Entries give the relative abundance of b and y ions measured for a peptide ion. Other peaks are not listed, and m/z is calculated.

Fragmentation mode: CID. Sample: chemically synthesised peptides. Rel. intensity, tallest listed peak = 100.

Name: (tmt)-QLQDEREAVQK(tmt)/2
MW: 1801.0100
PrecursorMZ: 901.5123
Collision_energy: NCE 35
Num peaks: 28
358.229 12 b1
376.276 15 y1
471.313 11 b2
480.295 4 y6++
504.334 13 y2
544.817 21 y7++
599.371 12 b3
600.315 6 b8++
602.330 4 y8++
603.403 7 y3
649.849 3 b9++
666.359 3 y9++
674.440 19 y4
713.878 13 b10++
714.398 100 b4
722.901 19 y10++
803.482 10 y5
843.441 21 b5
959.584 24 y6
999.542 6 b6
1088.626 76 y7
1128.585 10 b7
1199.622 5 b8
1203.653 7 y8
1298.690 12 b9
1331.712 3 y9
1426.749 10 b10
1444.796 15 y10

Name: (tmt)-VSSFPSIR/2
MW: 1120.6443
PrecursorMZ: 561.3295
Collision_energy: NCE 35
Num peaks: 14
175.119 24 y1
288.203 5 y2
329.239 39 b1
375.235 2 y3
416.271 15 b2
472.288 23 y4
503.303 23 b3
619.356 11 y5
650.371 93 b4
706.388 18 y6
747.424 3 b5
793.420 100 y7
834.456 47 b6
947.540 33 b7

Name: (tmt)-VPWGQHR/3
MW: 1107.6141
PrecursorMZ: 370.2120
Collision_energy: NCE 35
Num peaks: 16
156.593 8 y2++
175.119 15 y1
220.622 3 y3++
249.133 25 y4++
312.178 37 y2
329.239 70 b1
342.172 11 y5++
390.699 11 y6++
426.291 15 b2
440.236 29 y3
467.758 8 b6++
497.258 100 y4
612.371 21 b3
669.392 8 b4
683.337 5 y5
797.451 4 b5

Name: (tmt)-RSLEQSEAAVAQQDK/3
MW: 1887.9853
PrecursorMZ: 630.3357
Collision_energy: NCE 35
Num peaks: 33
262.140 5 y2
344.685 5 y6++
358.219 13 b4++
386.271 2 b1
390.198 3 y3
422.248 8 b5++
465.764 3 b6++
473.303 7 b2
480.243 2 y9++
518.257 5 y4
523.759 3 y10++
530.285 45 b7++
565.804 47 b8++
586.387 8 b3
587.789 27 y11++
589.294 22 y5
601.322 100 b9++
650.857 72 b10++
652.310 25 y12++
686.375 53 b11++
688.362 10 y6
708.852 2 y13++
715.430 15 b4
750.404 40 b12++
752.368 3 y14++
759.400 27 y7
814.434 25 b13++
830.437 15 y8
843.489 3 b5
871.947 58 b14++
959.479 3 y9
1059.563 2 b7
1201.637 3 b9

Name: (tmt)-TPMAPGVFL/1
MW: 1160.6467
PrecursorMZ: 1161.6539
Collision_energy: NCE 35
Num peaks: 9
331.218 2 b1
532.313 26 y5
559.311 20 b3
603.350 12 y6
630.348 69 b4
784.422 8 b6
831.443 22 y8
883.491 45 b7
1030.559 100 b8

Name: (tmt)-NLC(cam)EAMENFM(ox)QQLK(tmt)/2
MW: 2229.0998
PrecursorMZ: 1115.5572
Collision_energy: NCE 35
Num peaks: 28
344.213 10 b1
376.276 48 y1
457.297 23 b2
489.360 32 y2
577.315 3 y7++
617.418 45 y3
742.876 3 y10++
745.477 39 y4
746.370 81 b4
817.408 55 b5
887.412 6 y12++
892.512 19 y5
943.954 6 y13++
948.448 68 b6
1039.581 42 y6
1077.491 100 b7
1153.624 58 y7
1191.534 48 b8
1282.666 39 y8
1338.602 58 b9
1413.707 32 y9
1484.744 39 y10
1485.637 39 b10
1613.696 35 b11
1741.755 26 b12
1773.817 29 y12
1854.839 39 b13
1886.901 10 y13

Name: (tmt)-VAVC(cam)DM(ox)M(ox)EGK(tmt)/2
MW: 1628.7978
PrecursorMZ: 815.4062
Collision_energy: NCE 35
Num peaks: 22
329.239 63 b1
376.276 13 y1
400.276 63 b2
428.709 2 y5++
433.297 94 y2
486.222 1 y6++
499.344 80 b3
562.340 18 y3
566.238 5 y7++
615.772 5 y8++
651.290 6 y9++
659.375 29 b4
709.375 21 y4
856.411 100 y5
921.437 8 b6
971.438 17 y6
1068.473 21 b7
1131.468 55 y7
1197.515 39 b8
1230.537 23 y8
1254.537 6 b9
1301.574 44 y9

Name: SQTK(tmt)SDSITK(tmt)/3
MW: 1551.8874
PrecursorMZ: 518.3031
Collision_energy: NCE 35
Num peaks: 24
216.098 8 b2
239.165 1 y2++
295.707 2 y3++
317.146 4 b3
337.705 6 b4++
339.223 2 y4++
376.276 40 y1
381.221 3 b5++
396.737 3 y5++
438.735 30 b6++
440.253 8 y6++
477.323 100 y2
482.251 58 b7++
538.793 33 b8++
589.317 23 b9++
590.407 24 y3
618.882 9 y7++
669.406 25 y8++
674.403 3 b4
677.440 27 y4
792.466 5 y5
876.462 2 b6
879.498 6 y6
963.494 1 b7

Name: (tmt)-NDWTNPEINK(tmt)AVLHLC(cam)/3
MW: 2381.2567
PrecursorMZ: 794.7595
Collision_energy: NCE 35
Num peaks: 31
292.133 4 y2
344.213 2 b1
429.191 11 y3
459.240 9 b2
535.323 4 y7++
542.276 7 y4
592.345 2 y8++
641.344 4 y5
645.319 3 b3
648.887 4 y9++
712.381 5 y6
713.408 3 y10++
746.367 6 b4
761.934 15 y11++
818.956 1 y12++
835.949 16 b10++
860.410 19 b5
869.480 2 y13++
871.467 28 b11++
921.002 77 b12++
962.519 11 y14++
977.544 100 b13++
1020.033 4 y15++
1046.073 17 b14++
1069.639 2 y7
1086.505 6 b7
1102.615 1 b15++
1183.682 3 y8
1199.589 2 b8
1296.766 1 y9
1313.632 1 b9

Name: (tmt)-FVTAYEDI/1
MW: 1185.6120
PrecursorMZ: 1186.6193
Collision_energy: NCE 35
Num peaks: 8
377.239 8 b1
476.307 17 b2
577.355 18 b3
648.392 30 b4
810.388 1 y7
811.455 34 b5
940.498 47 b6
1055.525 100 b7